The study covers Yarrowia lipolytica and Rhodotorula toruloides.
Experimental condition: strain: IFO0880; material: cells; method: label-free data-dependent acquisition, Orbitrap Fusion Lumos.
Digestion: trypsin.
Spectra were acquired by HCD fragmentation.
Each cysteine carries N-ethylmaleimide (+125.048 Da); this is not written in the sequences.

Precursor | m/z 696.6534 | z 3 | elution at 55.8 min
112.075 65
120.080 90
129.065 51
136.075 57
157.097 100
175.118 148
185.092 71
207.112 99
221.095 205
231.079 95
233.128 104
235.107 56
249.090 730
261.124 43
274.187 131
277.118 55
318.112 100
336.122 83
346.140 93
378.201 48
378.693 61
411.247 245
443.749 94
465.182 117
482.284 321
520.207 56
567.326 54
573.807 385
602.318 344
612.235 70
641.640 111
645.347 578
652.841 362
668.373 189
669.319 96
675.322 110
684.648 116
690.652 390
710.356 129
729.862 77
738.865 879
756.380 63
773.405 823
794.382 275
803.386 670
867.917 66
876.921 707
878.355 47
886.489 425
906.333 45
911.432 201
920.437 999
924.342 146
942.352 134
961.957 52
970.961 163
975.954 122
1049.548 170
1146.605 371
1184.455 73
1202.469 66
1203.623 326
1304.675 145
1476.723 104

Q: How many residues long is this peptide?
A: 18 amino acid residues.

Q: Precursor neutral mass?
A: 2086.938 Da [(m/z − 1.00728) × 3].

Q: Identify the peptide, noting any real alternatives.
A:
1. M(+15.99)TSFEGDTGPYLQYAHVR (confidence 0.99)

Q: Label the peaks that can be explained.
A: 120.08 is F immonium | 136.08 is Y immonium | 175.12 is y1 | 185.09 is b2-CH4SO | 207.11 is SF-CO internal | 221.10 is a2 | 231.08 is b2-H2O | 233.13 is PY-CO internal | 235.11 is SF internal | 249.09 is b2 | 261.12 is PY internal | 274.19 is y2 | 277.12 is FE internal | 318.11 is b3-H2O | 336.12 is b3 | 378.69 is y6-NH3++ | 411.25 is y3 | 443.75 is y7++ | 465.18 is b4-H2O | 482.28 is y4 | 573.81 is y9++ | 602.32 is y10++ | 612.24 is b5 | 645.35 is y5 | 652.84 is y11++ | 675.32 is prec-CH4SO+++ | 690.65 is prec-H2O+++ | 710.36 is y12++ | 729.86 is y13-H2O++ | 738.87 is y13++ | 756.38 is y6-NH3 | 773.41 is y6 | 794.38 is y14-H2O++ | 803.39 is y14++ | 867.92 is y15-H2O++ | 876.92 is y15++ | 878.36 is b9-CH4SO | 886.49 is y7 | 911.43 is y16-H2O++ | 920.44 is y16++ | 924.34 is b9-H2O | 942.35 is b9 | 961.96 is y17-H2O++ | 970.96 is y17++ | 1049.55 is y8 | 1146.61 is y9 | 1184.46 is b11-H2O | 1202.47 is b11 | 1203.62 is y10 | 1304.68 is y11 | 1476.72 is y13

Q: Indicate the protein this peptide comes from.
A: arginine--tRNA ligase (RHTO0S_07e00188g, A0A061AYC8, Rhodotorula toruloides), residues 501 to 518; it is shared, with other genes numbering 2.

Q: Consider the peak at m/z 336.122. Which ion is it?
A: For m/z 336.122, the assignment is b3: the first 3 residues (MTS), charge 1+.

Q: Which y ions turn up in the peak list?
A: y1, y2, y3, y4, y5, y6, y7, y8, y9, y10, y11, y12, y13, y14, y15, y16 and y17.

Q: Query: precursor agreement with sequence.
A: We calculate m/z 696.6546, so the error is -1.7 ppm.